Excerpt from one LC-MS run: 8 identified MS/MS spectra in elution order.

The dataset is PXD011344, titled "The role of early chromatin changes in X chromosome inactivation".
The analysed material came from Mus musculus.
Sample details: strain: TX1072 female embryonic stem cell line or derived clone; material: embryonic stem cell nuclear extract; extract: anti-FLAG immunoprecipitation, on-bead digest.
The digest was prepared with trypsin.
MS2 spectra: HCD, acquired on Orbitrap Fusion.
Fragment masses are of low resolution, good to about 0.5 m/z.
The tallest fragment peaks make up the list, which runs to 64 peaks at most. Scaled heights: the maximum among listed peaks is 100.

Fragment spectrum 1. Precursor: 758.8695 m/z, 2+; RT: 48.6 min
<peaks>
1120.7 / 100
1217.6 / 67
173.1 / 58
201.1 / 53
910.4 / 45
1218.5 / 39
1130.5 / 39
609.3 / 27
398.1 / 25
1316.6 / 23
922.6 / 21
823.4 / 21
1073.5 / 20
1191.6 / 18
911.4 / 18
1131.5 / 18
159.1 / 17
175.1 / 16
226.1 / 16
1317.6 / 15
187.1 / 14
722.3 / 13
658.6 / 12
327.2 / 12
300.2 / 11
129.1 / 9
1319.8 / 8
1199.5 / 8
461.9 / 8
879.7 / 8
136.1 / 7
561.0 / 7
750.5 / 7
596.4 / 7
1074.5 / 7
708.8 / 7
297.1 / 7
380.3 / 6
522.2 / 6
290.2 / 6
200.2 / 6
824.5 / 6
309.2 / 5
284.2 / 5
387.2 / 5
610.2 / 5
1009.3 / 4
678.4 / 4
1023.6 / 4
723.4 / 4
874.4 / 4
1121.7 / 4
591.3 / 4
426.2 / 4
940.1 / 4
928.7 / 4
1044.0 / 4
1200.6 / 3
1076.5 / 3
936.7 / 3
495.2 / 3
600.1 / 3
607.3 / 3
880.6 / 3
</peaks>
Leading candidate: SIVSGYSTLSTMDR, confident
Theoretical neutral mass: 1515.7239 Da
Bond coverage: 11 of 13
Fragment ions: 136.1 [imm. Y]; 173.1 [a2]; 175.1 [y1]; 201.1 [b2]; 290.2 [y2]; 300.2 [b3]; 387.2 [b4]; 426.2 [b5-H2O]; 522.2 [y4]; 591.3 [y5-H2O]; 607.3 [b6]; 609.3 [y5]; 610.2 [y5 isotope]; 722.3 [y6]; 723.4 [y6 isotope]; 823.4 [y7]; 824.5 [y7 isotope]; 910.4 [y8]; 911.4 [y8 isotope]; 1073.5 [y9]; 1074.5 [y9 isotope]; 1130.5 [y10]; 1131.5 [y10 isotope]; 1199.5 [y11-H2O]; 1217.6 [y11]; 1218.5 [y11 isotope]; 1316.6 [y12]; 1317.6 [y12 isotope]

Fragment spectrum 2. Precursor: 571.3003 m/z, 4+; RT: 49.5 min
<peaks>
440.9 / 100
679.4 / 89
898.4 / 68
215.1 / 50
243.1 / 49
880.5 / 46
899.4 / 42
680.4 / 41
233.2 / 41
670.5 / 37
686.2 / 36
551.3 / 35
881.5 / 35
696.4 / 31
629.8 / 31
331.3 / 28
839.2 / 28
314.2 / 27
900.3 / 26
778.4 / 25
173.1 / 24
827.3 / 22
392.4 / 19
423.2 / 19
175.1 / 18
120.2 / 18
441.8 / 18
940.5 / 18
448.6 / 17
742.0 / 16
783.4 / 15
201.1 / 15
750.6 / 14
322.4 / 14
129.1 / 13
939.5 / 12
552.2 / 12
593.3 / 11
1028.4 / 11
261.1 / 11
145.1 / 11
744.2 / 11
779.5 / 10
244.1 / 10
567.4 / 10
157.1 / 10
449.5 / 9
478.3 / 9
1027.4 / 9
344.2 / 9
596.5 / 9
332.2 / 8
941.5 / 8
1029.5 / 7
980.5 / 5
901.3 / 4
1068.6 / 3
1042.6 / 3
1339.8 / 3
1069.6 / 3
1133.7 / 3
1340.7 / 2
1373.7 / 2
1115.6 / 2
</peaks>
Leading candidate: RVKEIEAIESDSFVQQTFR, confident
Theoretical neutral mass: 2281.1703 Da
Bond coverage: 6 of 18
Fragment ions: 120.2 [imm. F]; 129.1 [a1]; 157.1 [y1-H2O]; 175.1 [y1]; 423.2 [y3]; 551.3 [y4]; 552.2 [y4 isotope]; 670.5 [b12-H2O++ or y17-H2O+++]; 679.4 [y5 or b12++]; 778.4 [y6]; 779.5 [y6 isotope]; 939.5 [b8]; 1068.6 [b9]; 1339.8 [b12-H2O]

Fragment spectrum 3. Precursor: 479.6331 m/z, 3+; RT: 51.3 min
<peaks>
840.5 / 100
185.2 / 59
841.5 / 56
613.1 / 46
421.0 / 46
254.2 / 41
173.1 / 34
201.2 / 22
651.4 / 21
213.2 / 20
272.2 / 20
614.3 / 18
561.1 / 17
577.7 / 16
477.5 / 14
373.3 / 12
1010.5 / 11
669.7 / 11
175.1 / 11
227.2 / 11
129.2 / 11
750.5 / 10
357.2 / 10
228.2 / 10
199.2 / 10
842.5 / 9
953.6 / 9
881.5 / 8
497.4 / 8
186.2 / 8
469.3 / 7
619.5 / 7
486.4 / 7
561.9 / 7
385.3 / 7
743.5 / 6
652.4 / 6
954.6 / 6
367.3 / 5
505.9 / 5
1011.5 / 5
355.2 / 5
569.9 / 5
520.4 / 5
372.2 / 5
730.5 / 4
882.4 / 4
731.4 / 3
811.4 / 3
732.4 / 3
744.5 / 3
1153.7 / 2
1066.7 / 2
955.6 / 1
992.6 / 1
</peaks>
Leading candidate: VLASLLPEKLPTR, confident
Theoretical neutral mass: 1435.8762 Da
Bond coverage: 10 of 12
Fragment ions: 175.1 [y1]; 185.2 [a2]; 213.2 [b2]; 355.2 [y3-H2O]; 372.2 [y6++]; 373.3 [y3]; 385.3 [y10+++]; 421.0 [y7++]; 469.3 [y4-NH3]; 477.5 [y8++]; 486.4 [y4]; 577.7 [y10++]; 613.1 [y11++]; 669.7 [y12++]; 743.5 [y6]; 744.5 [y6 isotope]; 840.5 [y7]; 841.5 [y7 isotope]; 953.6 [y8]; 954.6 [y8 isotope]; 1066.7 [y9]; 1153.7 [y10]

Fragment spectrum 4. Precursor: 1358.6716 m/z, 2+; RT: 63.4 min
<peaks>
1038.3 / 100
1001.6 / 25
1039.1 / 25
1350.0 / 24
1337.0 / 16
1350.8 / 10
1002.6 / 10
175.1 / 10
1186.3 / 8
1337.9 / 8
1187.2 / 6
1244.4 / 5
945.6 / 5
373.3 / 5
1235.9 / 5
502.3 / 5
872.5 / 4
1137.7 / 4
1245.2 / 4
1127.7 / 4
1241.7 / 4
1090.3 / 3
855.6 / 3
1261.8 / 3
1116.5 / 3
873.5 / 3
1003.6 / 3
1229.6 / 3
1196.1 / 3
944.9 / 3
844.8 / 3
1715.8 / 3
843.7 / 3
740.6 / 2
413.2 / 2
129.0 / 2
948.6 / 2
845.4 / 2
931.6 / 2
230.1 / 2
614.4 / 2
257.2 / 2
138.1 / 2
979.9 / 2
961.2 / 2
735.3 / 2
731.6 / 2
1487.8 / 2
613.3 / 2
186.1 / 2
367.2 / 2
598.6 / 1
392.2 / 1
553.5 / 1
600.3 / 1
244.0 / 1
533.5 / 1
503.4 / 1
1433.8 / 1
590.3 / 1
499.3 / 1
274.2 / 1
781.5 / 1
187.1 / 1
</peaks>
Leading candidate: TQPLSDGEVTSRSELDELQEEVVR, confident
Theoretical neutral mass: 2715.3199 Da
Bond coverage: 12 of 23
Fragment ions: 175.1 [y1]; 274.2 [y2]; 373.3 [y3]; 502.3 [y4]; 503.4 [y4 isotope]; 844.8 [y14++]; 855.6 [y7-NH3]; 872.5 [y7]; 873.5 [y7 isotope]; 944.9 [y16++]; 1001.6 [y8]; 1002.6 [y8 isotope]; 1038.3 [y18++]; 1116.5 [y9]; 1196.1 [y21++]; 1229.6 [y10]; 1350.0 [parent-H2O++]; 1715.8 [b16]

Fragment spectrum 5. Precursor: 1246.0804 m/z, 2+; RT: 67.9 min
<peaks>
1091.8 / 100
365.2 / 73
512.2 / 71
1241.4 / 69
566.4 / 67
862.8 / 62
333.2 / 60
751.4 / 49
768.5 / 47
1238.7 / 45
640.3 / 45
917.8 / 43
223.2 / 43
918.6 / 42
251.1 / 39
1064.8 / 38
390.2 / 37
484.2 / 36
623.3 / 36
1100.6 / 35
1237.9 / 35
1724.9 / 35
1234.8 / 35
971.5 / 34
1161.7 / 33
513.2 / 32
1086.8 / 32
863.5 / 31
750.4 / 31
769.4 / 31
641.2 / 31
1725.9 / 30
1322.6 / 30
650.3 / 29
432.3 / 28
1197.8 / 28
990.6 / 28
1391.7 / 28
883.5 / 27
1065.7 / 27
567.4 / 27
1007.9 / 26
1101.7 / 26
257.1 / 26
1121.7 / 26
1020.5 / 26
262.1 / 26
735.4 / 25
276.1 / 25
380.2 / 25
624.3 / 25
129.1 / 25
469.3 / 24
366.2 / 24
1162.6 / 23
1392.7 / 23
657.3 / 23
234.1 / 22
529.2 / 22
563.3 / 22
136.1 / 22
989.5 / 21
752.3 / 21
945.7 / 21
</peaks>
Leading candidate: SYNFQQPGFTSGTGHFTAMVWK, fairly confident
Theoretical neutral mass: 2490.1427 Da
Bond coverage: 10 of 21
Fragment ions: 129.1 [y1-H2O]; 136.1 [imm. Y]; 223.2 [a2]; 251.1 [b2]; 333.2 [y2]; 365.2 [b3]; 366.2 [b3 isotope]; 432.3 [y3]; 484.2 [a4]; 512.2 [b4]; 513.2 [b4 isotope]; 563.3 [y4]; 623.3 [b5-NH3]; 640.3 [b5]; 735.4 [y6]; 750.4 [b6-H2O]; 751.4 [b6-NH3]; 752.3 [b6-NH3 isotope]; 768.5 [b6]; 862.8 [y16++]; 990.6 [y18++]; 1234.8 [y11]

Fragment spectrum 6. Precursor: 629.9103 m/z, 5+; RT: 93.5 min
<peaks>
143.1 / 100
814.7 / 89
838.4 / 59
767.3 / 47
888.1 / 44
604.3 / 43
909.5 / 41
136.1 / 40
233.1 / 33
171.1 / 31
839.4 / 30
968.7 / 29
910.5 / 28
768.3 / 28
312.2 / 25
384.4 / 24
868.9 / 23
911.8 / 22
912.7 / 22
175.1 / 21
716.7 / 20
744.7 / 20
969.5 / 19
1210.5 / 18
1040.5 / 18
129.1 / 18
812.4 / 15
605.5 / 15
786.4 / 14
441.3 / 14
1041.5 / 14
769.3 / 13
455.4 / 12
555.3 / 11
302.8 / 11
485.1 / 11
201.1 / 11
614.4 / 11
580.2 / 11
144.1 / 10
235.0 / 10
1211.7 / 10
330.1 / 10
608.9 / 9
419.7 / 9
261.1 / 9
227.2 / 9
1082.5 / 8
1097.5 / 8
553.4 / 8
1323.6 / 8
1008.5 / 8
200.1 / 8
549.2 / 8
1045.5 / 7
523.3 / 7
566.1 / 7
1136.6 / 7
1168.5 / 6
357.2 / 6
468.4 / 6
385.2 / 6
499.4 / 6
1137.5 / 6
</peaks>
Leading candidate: GLLSELLHNCDGQLKGEVAQMAAYYEHR, fairly confident
Theoretical neutral mass: 3144.5121 Da
Bond coverage: 12 of 27
Fragment ions: 136.1 [imm. Y]; 143.1 [a2]; 171.1 [b2]; 175.1 [y1]; 302.8 [y4++]; 312.2 [y2]; 384.4 [y5++]; 419.7 [y6++]; 441.3 [y3]; 455.4 [y7++]; 604.3 [y4]; 767.3 [y5]; 768.3 [y5 isotope]; 838.4 [y6]; 839.4 [y6 isotope]; 909.5 [y7]; 910.5 [y7 isotope]; 1040.5 [y8]; 1041.5 [y8 isotope]; 1168.5 [y9]; 1210.5 [y21++]; 1323.6 [y23++]

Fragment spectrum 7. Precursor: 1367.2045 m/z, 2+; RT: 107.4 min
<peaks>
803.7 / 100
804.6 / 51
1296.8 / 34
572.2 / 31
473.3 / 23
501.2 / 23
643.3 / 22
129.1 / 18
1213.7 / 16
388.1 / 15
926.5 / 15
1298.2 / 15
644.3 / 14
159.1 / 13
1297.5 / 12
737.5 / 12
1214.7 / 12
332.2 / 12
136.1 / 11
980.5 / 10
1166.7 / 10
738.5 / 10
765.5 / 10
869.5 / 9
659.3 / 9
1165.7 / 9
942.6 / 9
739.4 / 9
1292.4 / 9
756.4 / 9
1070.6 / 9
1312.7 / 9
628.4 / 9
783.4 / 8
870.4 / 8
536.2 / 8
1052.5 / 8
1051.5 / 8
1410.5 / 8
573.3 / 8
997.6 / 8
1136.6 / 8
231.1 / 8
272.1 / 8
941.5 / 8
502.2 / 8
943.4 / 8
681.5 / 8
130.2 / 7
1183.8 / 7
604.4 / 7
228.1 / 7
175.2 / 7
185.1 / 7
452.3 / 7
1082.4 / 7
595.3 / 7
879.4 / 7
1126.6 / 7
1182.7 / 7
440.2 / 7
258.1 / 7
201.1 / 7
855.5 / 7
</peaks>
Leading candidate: VQLGGLGSAPLNQWVSEAGPLWGGPDK, fairly confident
Theoretical neutral mass: 2732.3922 Da
Bond coverage: 10 of 26
Fragment ions: 129.1 [y1-H2O]; 159.1 [imm. W]; 228.1 [b2]; 473.3 [y5]; 659.3 [y6]; 765.5 [b9-H2O]; 783.4 [b9]; 869.5 [y8]; 926.5 [y9]; 980.5 [y10-NH3]; 997.6 [y10]; 1126.6 [y11]; 1213.7 [y12]; 1214.7 [y12 isotope]; 1312.7 [y13]

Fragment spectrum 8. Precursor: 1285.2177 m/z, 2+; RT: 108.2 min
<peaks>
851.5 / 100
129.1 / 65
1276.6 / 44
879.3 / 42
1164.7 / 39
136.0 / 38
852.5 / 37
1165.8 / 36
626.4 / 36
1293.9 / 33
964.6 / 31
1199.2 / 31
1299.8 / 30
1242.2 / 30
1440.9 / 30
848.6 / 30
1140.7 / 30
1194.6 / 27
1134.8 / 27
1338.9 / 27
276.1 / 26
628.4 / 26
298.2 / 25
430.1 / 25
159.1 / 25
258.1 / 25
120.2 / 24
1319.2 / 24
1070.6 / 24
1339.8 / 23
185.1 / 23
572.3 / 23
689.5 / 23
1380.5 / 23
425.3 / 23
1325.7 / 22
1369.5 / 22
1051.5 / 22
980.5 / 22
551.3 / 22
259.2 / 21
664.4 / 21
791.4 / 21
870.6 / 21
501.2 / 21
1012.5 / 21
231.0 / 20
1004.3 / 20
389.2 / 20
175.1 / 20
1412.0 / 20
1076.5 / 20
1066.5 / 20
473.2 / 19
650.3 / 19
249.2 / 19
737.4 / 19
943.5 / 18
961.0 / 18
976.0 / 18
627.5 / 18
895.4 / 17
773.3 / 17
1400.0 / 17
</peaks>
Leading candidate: GLTENSLDSLVFESLIPKPILQR, fairly confident
Theoretical neutral mass: 2568.4163 Da
Bond coverage: 8 of 22
Fragment ions: 175.1 [y1]; 626.4 [y5]; 627.5 [y5 isotope]; 737.4 [y6-NH3]; 851.5 [y7]; 852.5 [y7 isotope]; 870.6 [y15++]; 964.6 [y8]; 1012.5 [b10-H2O]; 1164.7 [y10]; 1165.8 [y10 isotope]; 1293.9 [y11]; 1440.9 [y12]